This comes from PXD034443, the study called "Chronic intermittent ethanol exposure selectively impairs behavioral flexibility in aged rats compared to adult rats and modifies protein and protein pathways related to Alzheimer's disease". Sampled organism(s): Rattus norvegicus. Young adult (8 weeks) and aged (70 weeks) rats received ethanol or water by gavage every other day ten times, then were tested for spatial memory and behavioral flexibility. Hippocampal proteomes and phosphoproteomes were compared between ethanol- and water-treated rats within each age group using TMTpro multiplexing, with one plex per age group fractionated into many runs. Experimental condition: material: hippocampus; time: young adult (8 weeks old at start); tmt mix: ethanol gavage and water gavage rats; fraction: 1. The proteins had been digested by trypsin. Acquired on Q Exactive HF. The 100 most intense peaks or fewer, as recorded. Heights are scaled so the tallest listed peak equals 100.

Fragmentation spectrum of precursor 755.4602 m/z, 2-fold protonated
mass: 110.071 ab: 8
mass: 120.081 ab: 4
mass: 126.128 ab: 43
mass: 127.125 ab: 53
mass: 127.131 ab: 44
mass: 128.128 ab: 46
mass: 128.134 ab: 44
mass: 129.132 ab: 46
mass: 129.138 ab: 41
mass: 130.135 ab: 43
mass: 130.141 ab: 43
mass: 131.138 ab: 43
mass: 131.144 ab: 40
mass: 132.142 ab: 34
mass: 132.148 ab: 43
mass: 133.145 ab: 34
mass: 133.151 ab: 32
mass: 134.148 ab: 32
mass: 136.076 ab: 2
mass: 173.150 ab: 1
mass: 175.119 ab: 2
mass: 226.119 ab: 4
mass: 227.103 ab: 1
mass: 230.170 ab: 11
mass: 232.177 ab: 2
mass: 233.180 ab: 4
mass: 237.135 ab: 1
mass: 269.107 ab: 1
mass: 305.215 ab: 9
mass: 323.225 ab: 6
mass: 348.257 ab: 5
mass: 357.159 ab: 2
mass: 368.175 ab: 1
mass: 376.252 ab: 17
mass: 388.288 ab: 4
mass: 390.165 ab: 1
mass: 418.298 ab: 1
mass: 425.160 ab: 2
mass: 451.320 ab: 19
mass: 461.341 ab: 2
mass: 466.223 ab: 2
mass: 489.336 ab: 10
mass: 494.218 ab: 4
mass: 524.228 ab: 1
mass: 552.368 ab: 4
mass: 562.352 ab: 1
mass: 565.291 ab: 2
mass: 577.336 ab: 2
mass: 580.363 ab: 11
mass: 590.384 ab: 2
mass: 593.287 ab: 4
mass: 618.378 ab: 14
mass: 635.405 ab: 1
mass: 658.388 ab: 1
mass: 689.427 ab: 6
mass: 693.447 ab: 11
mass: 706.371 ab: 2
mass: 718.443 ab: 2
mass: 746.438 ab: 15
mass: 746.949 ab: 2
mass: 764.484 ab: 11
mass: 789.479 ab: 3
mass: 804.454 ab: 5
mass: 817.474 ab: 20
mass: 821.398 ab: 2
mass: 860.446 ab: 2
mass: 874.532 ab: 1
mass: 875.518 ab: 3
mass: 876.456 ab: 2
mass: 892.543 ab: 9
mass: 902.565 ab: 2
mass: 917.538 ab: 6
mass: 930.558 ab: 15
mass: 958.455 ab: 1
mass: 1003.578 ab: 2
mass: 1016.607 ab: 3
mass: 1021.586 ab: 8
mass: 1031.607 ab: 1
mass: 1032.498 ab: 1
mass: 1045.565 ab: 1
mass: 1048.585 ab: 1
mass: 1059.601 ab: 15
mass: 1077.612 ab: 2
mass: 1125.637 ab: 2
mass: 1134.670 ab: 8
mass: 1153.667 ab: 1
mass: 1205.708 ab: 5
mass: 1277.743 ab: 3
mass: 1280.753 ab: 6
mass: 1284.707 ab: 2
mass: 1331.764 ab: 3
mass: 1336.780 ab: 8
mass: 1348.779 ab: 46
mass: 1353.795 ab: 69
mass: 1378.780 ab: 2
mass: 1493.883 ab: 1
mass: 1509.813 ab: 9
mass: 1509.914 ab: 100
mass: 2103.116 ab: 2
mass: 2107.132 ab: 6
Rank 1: [+304.2071]-ALEQALEK[+304.2071] - 0.99
Modifications: a TMTpro tag on the N-terminus and a TMTpro tag on K8; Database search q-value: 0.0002; Order not fixed by the main ion series: none
What each peak is: parent at 1509.914 | tag reporter at 127.125 | tag reporter at 128.128 | tag reporter at 129.132 | tag reporter at 128.134 | tag reporter at 127.131 | tag reporter at 130.135 | tag reporter at 132.148 | tag reporter at 126.128 | tag reporter at 131.138 | tag reporter at 130.141 | tag reporter at 129.138 | tag reporter at 131.144 | tag reporter at 132.142 | tag reporter at 133.145 | tag reporter at 134.148 | tag reporter at 133.151 | b5 at 817.474 | y1 at 451.320 | b1 at 376.252 | b6 at 930.558 | b4 at 746.438 | b7 at 1059.601 | b3 at 618.378 | y4 at 764.484 | y2 at 580.363 | y3 at 693.447 | b2 at 489.336 | intact tag at 305.215 | y5 at 892.543 | y7 at 1134.670 | y6 at 1021.586 | a1 at 348.257 | y5-NH3 at 875.518 | a5 at 789.479 | a4 at 718.443 | a3 at 590.384 | a6 at 902.565 | y6-H2O at 1003.578 | a2 at 461.341 | y2-H2O at 562.352 | a7 at 1031.607 | y5-H2O at 874.532